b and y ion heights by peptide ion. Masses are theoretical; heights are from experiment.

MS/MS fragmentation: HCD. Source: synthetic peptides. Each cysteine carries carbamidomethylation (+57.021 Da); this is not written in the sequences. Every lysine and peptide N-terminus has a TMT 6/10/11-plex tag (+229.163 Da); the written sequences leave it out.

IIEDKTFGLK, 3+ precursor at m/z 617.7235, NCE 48
343.254	100	b1+
376.276	57	y1+
456.338	24	b2+
489.360	13	y2+
529.337	4	b5++
546.381	30	y3+
576.381	11	y6++
579.860	3	b6++
585.381	16	b3+
633.895	3	y7++
653.395	3	b7++
681.905	5	b8++
693.450	20	y4+
698.416	3	y8++
700.408	36	b4+
754.958	4	y9++
794.497	14	y5+

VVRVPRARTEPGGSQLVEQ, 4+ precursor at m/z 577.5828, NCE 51
147.076	100	y1+
276.119	4	y2+
292.708	27	b3++
329.239	47	b1+
388.594	4	b8+++
422.277	2	b9+++
428.307	22	b2+
465.291	8	b10+++
468.819	6	b6++
504.337	4	b7++
516.649	6	b12+++
535.656	14	b13+++
564.667	41	b14+++
584.408	8	b3+
607.353	10	b15+++
683.477	2	b4+
774.470	2	b12++
802.981	10	b13++
846.497	14	b14++
910.526	2	b15++

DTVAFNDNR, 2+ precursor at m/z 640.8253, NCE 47
175.119	43	y1+
289.162	100	y2+
333.154	2	y5++
345.197	39	b1+
404.189	3	y3+
446.245	41	b2+
518.232	2	y4+
545.313	28	b3+
616.350	25	b4+
665.300	1	y5+
763.419	3	b5+
835.406	1	y7+
936.453	4	y8+

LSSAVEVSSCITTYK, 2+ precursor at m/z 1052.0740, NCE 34
343.254	70	b1+
376.276	100	y1+
430.286	37	b2+
517.318	42	b3+
539.339	50	y2+
588.355	77	b4+
640.387	49	y3+
687.424	72	b5+
741.434	62	y4+
816.466	97	b6+
854.518	17	y5+
915.535	59	b7+
1002.567	22	b8+
1014.549	17	y6+
1089.599	8	b9+
1101.581	23	y7+
1188.613	41	y8+
1249.630	9	b10+
1287.682	18	y9+
1362.714	6	b11+
1416.724	19	y10+
1463.761	6	b12+
1515.793	5	y11+

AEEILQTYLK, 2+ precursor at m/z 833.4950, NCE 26
301.207	33	b1+
376.276	100	y1+
430.250	50	b2+
489.360	50	y2+
559.292	73	b3+
652.423	46	y3+
672.377	79	b4+
753.471	67	y4+
785.461	77	b5+
881.529	66	y5+
913.519	56	b6+
994.613	79	y6+
1014.567	45	b7+
1107.698	39	y7+
1177.630	34	b8+
1236.740	33	y8+
1290.714	52	b9+
1365.783	25	y9+

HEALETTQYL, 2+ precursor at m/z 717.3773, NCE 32
132.102	13	y1+
295.165	54	y2+
367.229	12	b1+
405.221	100	b5++
423.224	4	y3+
455.745	46	b6++
496.272	21	b2+
506.269	16	b7++
567.309	47	b3+
570.298	23	b8++
651.830	12	b9++
680.393	52	b4+
809.435	75	b5+
910.483	31	b6+
1011.531	18	b7+
1139.589	29	b8+

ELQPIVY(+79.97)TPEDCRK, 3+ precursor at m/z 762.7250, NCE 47
346.707	29	y3++
359.213	100	b1+
376.276	54	y1+
404.221	4	y4++
472.297	59	b2+
517.269	7	y6++
600.355	91	b3+
692.407	21	y3+
697.408	7	b4+
807.434	2	y4+
810.492	12	b5+
909.561	5	b6+
1033.530	8	y6+
1134.578	2	y7+
1686.812	2	y11+

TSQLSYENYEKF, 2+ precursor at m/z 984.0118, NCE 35
331.218	59	b1+
418.250	36	b2+
523.344	82	y2+
546.308	100	b3+
652.387	35	y3+
659.393	64	b4+
746.425	48	b5+
815.450	30	y4+
901.472	23	b11++
909.488	21	b6+
929.493	39	y5+
1038.531	36	b7+
1058.536	25	y6+
1152.573	23	b8+
1221.599	16	y7+
1308.631	25	y8+
1315.637	8	b9+
1421.715	9	y9+
1444.679	11	b10+
1636.806	4	y11+

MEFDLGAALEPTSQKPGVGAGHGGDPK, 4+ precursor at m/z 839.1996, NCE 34
361.211	2	b1+
376.276	4	y1+
420.232	7	y6++
473.328	63	y2+
490.253	2	b2+
512.772	2	y9++
637.322	2	b3+
639.344	6	y12++
645.377	1	y4+
683.381	19	y17+++
702.398	13	y5+
726.395	2	y18+++
752.349	18	b4+
817.973	2	y13++
830.455	2	y22+++
839.457	100	y6+
865.433	7	b5+
896.479	1	y7+
922.454	13	b6+
925.518	5	y15++
976.042	2	y16++
993.491	14	b7+
1024.568	37	y17++
1039.056	2	b15++
1064.528	25	b8+
1089.089	7	y18++
1177.612	7	b9+
1229.656	2	b20++
1258.167	2	b21++
1277.680	7	y12+
1306.655	8	b10+

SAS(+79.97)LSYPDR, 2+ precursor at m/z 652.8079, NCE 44
175.119	100	y1+
290.146	3	y2+
317.202	26	b1+
387.199	21	y3+
388.239	13	b2+
550.262	9	y4+
637.294	7	y5+
750.378	5	y6+